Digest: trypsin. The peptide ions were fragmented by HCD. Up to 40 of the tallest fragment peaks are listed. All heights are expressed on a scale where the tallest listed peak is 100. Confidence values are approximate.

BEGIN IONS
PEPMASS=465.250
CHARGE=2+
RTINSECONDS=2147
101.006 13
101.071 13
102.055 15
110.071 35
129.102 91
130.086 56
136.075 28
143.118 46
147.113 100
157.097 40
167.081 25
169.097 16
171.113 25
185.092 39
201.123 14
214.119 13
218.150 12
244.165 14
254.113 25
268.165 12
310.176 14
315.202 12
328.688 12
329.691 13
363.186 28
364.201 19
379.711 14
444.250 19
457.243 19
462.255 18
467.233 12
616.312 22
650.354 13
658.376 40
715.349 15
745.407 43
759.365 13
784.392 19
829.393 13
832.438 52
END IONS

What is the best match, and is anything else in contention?
1) PSSPVVSEK [secure, 99%]

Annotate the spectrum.
y1	147.113
y3	363.186
y4	462.255
y6	658.376
y6(2+)	329.691
y7	745.407
y8	832.438
b2	185.092
y1-H2O	129.102
y1-NH3	130.086
y7-H2O(2+)	364.201
b2-H2O	167.081
b3-H2O	254.113
a2	157.097
Imm-E	102.055

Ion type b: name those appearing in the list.
b2.

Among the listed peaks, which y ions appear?
y1, y3, y4, y6, y7 and y8.

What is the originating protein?
SAM and SH3 domain-containing protein 3 (SASH3, O75995), residues 36 to 44.

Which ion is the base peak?
m/z 147.113 is labelled y1, which refers to the last residue (K), charge 1+.